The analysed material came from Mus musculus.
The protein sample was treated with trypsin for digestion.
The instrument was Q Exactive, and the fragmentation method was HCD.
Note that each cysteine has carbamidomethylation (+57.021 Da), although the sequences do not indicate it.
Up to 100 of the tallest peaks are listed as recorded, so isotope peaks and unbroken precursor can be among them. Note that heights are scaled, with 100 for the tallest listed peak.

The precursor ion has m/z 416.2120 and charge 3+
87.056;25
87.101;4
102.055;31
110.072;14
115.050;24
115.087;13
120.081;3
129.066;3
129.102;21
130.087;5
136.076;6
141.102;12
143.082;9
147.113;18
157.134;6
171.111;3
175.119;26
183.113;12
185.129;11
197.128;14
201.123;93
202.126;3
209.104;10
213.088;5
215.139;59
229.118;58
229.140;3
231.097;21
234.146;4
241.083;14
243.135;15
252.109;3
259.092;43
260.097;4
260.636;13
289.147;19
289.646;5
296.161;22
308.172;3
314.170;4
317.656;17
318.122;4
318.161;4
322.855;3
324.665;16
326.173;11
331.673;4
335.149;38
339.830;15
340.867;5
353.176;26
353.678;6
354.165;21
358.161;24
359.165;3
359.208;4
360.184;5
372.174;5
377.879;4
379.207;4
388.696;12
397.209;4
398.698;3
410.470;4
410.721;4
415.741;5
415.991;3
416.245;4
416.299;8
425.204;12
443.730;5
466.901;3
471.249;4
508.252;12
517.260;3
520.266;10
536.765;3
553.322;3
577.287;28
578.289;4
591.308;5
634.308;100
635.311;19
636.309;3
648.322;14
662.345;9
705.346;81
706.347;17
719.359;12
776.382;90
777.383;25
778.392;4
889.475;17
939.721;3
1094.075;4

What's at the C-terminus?
R, that is, arginine.

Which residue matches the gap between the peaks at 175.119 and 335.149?
A residue mass of 160.031, that of cysteine (C) with carbamidomethylation, matches the observed gap of 160.030.

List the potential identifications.
VEEIAAGK[+114.0429]CR [high, 99%]

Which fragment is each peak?
imm. E	102.055
int AA-CO	115.087
int AG	129.066
int AA	143.082
int IA-CO	157.134
y1	175.119
int IA	185.129
a2	201.123
a2 iso1	202.126
int EI-CO	215.139
b2	229.118
int EE-CO	231.097
int EE-H2O	241.083
int EI	243.135
int EE	259.092
int EE iso1	260.097
y3^2	289.147
y3^2 iso1	289.646
int EIA-H2O	296.161
int EIA	314.170
y4^2	317.656
y2-NH3	318.122
y4^2 iso1	318.161
y2	335.149
y5^2	353.176
y5^2 iso1	353.678
int EEI-H2O	354.165
b3	358.161
b3 iso1	359.165
int EEI	372.174
y6^2	388.696
b4	471.249
b9^2	536.765
y3	577.287
y3 iso1	578.289
y4	634.308
y4 iso1	635.311
y4 iso2	636.309
y5	705.346
y5 iso1	706.347
y6	776.382
y6 iso1	777.383
y6 iso2	778.392
y7	889.475

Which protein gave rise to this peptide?
Large ribosomal subunit protein eL20 (Rpl18a, P62717), residues 129 to 138.

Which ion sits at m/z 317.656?
Assignment for m/z 317.656: y4^2, i.e. the last 4 residues (GKCR), charge 2+.